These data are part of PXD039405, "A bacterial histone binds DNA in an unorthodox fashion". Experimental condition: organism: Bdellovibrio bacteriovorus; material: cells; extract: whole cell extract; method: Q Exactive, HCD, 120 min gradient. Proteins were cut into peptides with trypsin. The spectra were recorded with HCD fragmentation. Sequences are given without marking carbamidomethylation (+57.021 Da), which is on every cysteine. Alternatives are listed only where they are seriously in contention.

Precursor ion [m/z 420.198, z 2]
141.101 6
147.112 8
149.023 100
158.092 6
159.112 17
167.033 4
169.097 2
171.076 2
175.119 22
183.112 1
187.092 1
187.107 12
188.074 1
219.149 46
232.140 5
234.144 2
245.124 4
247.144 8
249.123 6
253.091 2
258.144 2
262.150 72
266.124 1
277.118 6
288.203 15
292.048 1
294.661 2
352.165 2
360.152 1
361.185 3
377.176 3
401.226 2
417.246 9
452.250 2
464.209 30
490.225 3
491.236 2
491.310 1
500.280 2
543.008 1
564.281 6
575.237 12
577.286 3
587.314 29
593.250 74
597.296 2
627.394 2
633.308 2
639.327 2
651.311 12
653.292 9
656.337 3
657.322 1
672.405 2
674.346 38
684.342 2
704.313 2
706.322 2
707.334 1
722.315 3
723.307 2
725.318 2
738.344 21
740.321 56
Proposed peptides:
* VFESDSR (secure)
Formula: C35H54N10O14; Intensity explained: 50%; Bond coverage: 6 of 6; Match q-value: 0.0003; Measured neutral mass: 838.381 Da; Order taken from the database: none
Fragment ions:
158.09 → y1-NH3
175.12 → y1
219.15 → a2
245.12 → y2-NH3
247.14 → b2
249.12 → internal-FE-CO
262.15 → y2
277.12 → internal-FE
360.15 → y3-NH3
377.18 → y3
464.21 → y4
575.24 → y5-H2O
593.25 → y5
722.32 → y6-H2O
740.32 → y6